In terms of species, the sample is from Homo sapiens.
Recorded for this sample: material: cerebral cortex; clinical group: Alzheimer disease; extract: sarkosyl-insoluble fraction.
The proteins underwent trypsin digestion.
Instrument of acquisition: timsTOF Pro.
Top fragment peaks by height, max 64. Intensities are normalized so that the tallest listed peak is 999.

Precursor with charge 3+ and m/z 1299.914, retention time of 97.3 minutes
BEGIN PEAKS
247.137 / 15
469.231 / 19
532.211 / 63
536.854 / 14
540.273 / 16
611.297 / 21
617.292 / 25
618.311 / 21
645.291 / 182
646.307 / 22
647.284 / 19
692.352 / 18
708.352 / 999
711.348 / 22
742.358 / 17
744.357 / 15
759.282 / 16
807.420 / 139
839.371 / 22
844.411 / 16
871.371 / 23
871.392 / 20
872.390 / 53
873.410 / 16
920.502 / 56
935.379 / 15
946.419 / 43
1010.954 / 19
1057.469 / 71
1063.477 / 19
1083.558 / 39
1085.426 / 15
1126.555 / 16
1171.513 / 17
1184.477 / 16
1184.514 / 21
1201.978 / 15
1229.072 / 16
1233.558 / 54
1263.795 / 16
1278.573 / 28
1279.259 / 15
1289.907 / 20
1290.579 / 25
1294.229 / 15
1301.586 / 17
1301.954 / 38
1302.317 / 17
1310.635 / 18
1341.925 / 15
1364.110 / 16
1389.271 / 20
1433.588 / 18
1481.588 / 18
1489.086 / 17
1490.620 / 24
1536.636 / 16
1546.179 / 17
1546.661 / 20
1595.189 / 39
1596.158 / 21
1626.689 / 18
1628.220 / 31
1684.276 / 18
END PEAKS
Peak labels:
y3: 469.231
y5: 611.297
y6: 708.352
y7: 807.420
y8: 920.502
y9: 1083.558
y29++: 1626.689
b4: 532.211
b5: 645.291
b6: 742.358
b7: 871.392
b8: 1057.469
b9: 1171.513
b11: 1433.588
b12: 1490.620
b7 iso1: 872.390
Suggested sequence: C(pam)VEELPEWNFDGSSTLQSEGSNSDMYLVPAAM(ox)FR picked at isotope +1 (possible); C(pam)VEELPEWNFDGSSTLQSEGSN(deam)SDMYLVPAAM(ox)FR (unlikely); C(pam)VEELPEWNFDGSSTLQ(deam)SEGSNSDMYLVPAAM(ox)FR (unlikely)